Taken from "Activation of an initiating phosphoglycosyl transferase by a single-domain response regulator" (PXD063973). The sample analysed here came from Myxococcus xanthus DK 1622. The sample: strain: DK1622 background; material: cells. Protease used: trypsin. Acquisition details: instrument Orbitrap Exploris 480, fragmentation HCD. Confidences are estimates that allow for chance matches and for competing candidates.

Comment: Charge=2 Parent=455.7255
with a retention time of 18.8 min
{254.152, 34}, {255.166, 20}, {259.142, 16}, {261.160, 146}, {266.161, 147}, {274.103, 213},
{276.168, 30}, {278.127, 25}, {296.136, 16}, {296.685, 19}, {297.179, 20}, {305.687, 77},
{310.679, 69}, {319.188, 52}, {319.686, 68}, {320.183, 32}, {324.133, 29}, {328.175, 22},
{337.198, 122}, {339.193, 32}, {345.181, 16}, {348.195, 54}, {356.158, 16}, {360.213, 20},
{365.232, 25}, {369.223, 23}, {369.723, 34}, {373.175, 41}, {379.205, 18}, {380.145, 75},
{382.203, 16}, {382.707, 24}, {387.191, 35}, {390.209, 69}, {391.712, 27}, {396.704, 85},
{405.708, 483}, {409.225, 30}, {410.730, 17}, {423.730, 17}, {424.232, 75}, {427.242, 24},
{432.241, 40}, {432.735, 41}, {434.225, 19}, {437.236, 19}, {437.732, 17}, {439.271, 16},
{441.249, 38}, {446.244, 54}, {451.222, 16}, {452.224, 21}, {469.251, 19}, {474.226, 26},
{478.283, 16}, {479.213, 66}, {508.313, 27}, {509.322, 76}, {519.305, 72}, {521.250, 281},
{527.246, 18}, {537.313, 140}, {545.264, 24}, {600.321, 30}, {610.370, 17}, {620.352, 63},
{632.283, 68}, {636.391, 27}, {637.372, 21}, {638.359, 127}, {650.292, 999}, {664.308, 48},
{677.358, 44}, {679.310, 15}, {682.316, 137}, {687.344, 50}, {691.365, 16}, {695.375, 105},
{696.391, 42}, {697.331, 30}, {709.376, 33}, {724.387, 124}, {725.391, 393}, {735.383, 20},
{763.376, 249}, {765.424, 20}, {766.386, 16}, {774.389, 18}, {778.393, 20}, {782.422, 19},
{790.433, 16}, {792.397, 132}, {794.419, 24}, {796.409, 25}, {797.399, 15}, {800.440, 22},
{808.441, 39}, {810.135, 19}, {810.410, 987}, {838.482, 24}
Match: FLMEQSR
Reliability: favoured
Lower-ranked matches: FLEMQSR, outside chance
Peak assignments (first sequence):
ion	m/z
y5	650.292
y6	763.376
b2	261.160
y3	390.209